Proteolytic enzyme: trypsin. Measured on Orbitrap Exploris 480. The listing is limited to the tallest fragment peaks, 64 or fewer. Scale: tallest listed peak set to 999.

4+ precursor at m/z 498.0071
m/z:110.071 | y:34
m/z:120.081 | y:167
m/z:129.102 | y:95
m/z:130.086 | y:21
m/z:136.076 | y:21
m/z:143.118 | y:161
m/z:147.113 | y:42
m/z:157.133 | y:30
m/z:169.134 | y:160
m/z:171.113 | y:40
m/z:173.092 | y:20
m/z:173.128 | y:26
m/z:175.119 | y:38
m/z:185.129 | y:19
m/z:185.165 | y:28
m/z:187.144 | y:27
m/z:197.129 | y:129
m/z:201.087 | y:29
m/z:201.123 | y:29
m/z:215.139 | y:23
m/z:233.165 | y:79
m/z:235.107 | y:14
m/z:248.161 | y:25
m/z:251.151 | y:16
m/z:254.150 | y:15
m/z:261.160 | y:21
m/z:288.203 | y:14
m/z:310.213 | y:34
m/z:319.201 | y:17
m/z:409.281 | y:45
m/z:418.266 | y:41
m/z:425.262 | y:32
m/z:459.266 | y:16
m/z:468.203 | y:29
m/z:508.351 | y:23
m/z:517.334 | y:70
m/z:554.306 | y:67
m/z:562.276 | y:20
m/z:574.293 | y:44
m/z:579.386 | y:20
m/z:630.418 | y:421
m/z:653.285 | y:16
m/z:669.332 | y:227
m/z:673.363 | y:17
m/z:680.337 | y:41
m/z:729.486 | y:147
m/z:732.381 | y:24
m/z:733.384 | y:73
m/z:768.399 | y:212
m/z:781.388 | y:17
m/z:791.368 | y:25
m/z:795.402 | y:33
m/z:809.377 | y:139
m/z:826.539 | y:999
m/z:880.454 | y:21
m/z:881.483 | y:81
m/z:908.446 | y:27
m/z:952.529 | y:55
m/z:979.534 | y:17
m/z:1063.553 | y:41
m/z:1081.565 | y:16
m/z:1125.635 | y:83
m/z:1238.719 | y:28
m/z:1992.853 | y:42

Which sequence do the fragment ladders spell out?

The precursor m/z of 498.0071 at charge 4+ translates to a neutral mass of 1987.999 Da.

y ladder as read from the C-terminus, with water plus a proton (19.018) as the base:
y1 175.119: +156.101 = R
y2 288.203: +113.084 = L/I
y3 425.262: +137.059 = H
y4 554.306: +129.044 = E
y5 669.332: +115.026 = D
y6 768.399: +99.067 = V
y7 881.483: +113.084 = L/I
y8 952.529: +71.046 = A
y9 1081.565: +129.036 = E
From the final y ion to the full peptide (MH+): 907.44 = an open gap

Stepping through the b ions from the N-terminus, beginning from a proton (1.007):
b? 680.337: +679.330 = an open gap
b? 809.377: +129.040 = E
b? 908.446: +99.069 = V

Reading, N- to C-terminus: [679.330 Da]EVEALVDEHLR (unresolved stretches are given as masses). L is written for L/I.

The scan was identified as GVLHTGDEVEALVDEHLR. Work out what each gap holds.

Gap 679.330 -> GVLHTGD (679.329)
Whole peptide: calculated 1987.996 Da, measured 1987.999.

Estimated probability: 98%
Peaks accounted for: 669.332 y5; 768.399 y6; 809.377 b8; 129.102 a2; 881.483 y7; 554.306 y4; 952.529 y8; 1063.553 y9-H2O; 680.337 b7; 175.119 y1; 110.071 Imm-H; 425.262 y3; 908.446 b9; 791.368 b8-H2O; 880.454 a9; 781.388 a8; 1081.565 y9; 288.203 y2